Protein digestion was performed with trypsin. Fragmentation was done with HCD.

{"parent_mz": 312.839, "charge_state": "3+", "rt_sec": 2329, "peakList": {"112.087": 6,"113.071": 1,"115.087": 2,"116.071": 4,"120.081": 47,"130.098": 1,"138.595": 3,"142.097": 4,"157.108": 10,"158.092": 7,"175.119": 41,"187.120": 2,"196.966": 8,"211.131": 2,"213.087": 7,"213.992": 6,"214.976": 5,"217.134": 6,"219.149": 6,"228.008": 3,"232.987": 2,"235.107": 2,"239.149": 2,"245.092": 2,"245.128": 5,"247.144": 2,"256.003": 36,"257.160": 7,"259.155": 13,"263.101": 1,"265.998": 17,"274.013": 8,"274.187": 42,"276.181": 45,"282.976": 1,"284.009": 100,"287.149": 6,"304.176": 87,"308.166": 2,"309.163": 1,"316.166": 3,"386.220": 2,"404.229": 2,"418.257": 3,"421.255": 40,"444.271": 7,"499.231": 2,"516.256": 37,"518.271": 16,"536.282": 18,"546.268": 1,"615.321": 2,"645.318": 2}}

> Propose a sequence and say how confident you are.
RFPDFVR (confident, 99%)

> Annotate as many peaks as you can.
immonium R-NH3 (112.09), immonium F (120.08), y1-H2O (157.11), y1-NH3 (158.09), y1 (175.12), y3²⁺ (211.13), PD internal (213.09), FP-CO internal (217.13), FV-CO internal (219.15), DF-CO internal (235.11), FP internal (245.13), FV internal (247.14), y2-NH3 (257.16), DF internal (263.10), y2 (274.19), a2 (276.18), b2-NH3 (287.15), b2 (304.18), y5-H2O²⁺ (308.17), y3-NH3 (404.23), y3 (421.26), b4-NH3 (499.23), b4 (516.26), y4-H2O (518.27), y4 (536.28), y5-H2O (615.32), b5-H2O (645.32)